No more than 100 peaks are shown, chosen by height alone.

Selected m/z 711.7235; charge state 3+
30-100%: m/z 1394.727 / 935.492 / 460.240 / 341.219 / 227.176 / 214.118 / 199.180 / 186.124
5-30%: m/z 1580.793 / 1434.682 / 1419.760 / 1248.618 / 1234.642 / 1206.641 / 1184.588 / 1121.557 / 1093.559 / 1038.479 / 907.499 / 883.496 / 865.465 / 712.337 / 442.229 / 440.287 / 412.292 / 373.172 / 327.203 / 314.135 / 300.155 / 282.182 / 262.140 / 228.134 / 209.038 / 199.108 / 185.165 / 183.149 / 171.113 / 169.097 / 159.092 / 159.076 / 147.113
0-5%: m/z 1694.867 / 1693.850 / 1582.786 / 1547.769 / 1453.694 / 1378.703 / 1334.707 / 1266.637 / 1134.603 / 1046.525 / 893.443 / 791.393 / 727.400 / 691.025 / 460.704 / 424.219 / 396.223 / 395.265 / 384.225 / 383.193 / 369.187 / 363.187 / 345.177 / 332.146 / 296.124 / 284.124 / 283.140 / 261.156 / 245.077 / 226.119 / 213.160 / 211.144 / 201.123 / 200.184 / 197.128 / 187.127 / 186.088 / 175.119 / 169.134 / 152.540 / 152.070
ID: IINVIGEPIDE(cam)RGPIPTDK
Estimated confidence: tentative, 40%
Alternatives: IINVIGEPID(cam)ERGPIPTDK, doubtful, 35%
Fragment assignments for the first candidate: 147.113 -> y1, 262.140 -> y2, 363.187 -> y3, 460.240 -> y4, 727.400 -> y7, 883.496 -> y8, 1184.588 -> y10, 1394.727 -> y12, 1580.793 -> y14, 227.176 -> b2, 341.219 -> b3, 440.287 -> b4, 345.177 -> y3-H2O, 442.229 -> y4-H2O, 199.180 -> a2, 412.292 -> a4, 171.113 -> IG internal, 183.149 -> PI-CO internal, 185.165 -> VI-CO internal, 186.124 -> NV-CO internal, 199.108 -> PT internal, 211.144 -> PI internal, 213.160 -> VI internal, 214.118 -> NV internal, 228.134 -> IN internal, 284.124 -> GEP internal, 296.124 -> PTD-H2O internal, 300.155 -> IGE internal, 314.135 -> PTD internal, 327.203 -> INV internal, 384.225 -> NVIG internal, 187.127 -> NV-CO internal isotope, 200.184 -> a2 isotope

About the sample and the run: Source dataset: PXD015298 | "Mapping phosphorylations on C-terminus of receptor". Organism of origin: Spodoptera frugiperda. Recorded for this sample: extract: in-gel tryptic digest. Digestion was done with trypsin. Instrument used: Q Exactive HF. Where isotope peaks gave a fragment's charge, it was converted to its singly charged m/z.